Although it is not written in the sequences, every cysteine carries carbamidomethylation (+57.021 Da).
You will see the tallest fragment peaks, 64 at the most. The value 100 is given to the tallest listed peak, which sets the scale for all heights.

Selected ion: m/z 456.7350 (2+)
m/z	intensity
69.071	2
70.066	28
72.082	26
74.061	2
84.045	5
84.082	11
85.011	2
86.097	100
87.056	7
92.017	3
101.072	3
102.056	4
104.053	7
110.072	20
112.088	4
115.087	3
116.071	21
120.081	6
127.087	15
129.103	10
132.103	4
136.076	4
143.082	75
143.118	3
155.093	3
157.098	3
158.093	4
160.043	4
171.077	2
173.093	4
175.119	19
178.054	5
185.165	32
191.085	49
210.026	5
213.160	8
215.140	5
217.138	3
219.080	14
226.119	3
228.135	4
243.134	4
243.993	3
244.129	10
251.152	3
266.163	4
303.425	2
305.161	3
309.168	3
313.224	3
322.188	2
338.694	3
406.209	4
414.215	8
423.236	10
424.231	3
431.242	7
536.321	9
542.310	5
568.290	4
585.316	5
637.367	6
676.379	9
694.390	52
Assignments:
y1 +R 175.119
y2 +F 322.188
y3 +T 423.236
y4 +I 536.321
y5 +T 637.367
y6 +G 694.390
b2 +SM 219.080
y1-NH3 158.093
y2-NH3 305.161
y3-NH3 406.209
y6-H2O 676.379
y6-H2O²⁺ 338.694
a2 191.085
int TI 215.140
immonium T 74.061
immonium L/I 86.097
immonium M 104.053
immonium R-NH3 112.088
immonium F 120.081
Interpretation: SMGTITFR, probability 99%
PTMs: none | Chemical formula: C39H65N11O12S | Explained intensity: 44% | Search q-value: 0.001 | Protein's organism: Candidatus Nitrospira | Measured neutral mass: 911.455 Da

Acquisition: Derived from Candidatus Nitrospira inopinata. Proteins were proteolysed with trypsin. Acquisition details: instrument Q Exactive HF, fragmentation HCD.